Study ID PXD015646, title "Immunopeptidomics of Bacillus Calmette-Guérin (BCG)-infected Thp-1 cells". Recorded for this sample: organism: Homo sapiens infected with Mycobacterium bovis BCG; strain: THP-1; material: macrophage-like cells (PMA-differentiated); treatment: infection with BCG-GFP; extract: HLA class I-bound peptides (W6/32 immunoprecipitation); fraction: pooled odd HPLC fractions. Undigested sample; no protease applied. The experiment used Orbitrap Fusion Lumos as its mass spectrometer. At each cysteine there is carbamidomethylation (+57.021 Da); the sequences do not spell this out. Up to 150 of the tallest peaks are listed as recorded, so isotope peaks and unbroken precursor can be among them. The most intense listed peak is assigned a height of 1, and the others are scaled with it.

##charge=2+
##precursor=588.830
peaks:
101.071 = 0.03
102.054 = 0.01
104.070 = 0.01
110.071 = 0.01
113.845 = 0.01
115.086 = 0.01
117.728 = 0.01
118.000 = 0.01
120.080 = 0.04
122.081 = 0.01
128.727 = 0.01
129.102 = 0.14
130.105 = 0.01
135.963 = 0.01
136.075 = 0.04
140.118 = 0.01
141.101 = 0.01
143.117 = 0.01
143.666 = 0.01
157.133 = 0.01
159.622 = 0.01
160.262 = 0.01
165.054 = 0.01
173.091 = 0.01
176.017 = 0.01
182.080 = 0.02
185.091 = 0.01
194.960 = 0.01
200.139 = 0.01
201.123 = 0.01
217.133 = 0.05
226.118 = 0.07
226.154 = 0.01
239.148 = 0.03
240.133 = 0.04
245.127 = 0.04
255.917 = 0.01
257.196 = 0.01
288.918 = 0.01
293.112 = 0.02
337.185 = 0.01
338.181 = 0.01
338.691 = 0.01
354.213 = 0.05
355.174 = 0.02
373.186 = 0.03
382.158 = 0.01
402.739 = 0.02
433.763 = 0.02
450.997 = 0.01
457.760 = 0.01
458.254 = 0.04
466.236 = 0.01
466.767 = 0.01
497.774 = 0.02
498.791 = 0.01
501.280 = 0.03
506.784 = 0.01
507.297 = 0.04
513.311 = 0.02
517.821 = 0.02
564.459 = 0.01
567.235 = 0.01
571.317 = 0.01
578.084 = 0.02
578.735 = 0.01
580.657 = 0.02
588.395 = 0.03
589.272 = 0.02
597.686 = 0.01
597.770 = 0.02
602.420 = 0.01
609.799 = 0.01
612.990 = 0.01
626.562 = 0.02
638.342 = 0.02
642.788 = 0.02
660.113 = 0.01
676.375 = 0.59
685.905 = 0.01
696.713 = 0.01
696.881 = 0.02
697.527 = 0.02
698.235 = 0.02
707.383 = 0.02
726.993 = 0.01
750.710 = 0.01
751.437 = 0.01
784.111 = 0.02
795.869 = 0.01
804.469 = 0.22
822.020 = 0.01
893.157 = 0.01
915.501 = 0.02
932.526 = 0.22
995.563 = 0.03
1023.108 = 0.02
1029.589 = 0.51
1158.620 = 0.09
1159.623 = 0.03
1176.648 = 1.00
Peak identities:
  101.071 imm(Q)
  120.080 imm(F)
  136.075 imm(Y)
  182.080 y1
  217.133 a2
  226.118 int. PQ
  226.154 int. KP
  245.127 b2
  338.181 y2
  338.691 y5^2
  354.213 int. PQK
  355.174 b3-H2O
  373.186 b3
  402.739 y6^2
  458.254 y7-NH3^2
  466.236 y3
  466.767 y7^2
  501.280 b4
  506.784 y8-NH3^2
  676.375 y5
  804.469 y6
  915.501 y7-NH3
  932.526 y7
  1029.589 y8
  1176.648 p
Possible sequences:
- FPQKPIQRY 99%
Elemental formula: C56H85N15O13; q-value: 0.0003; Order taken from the database: P5-I6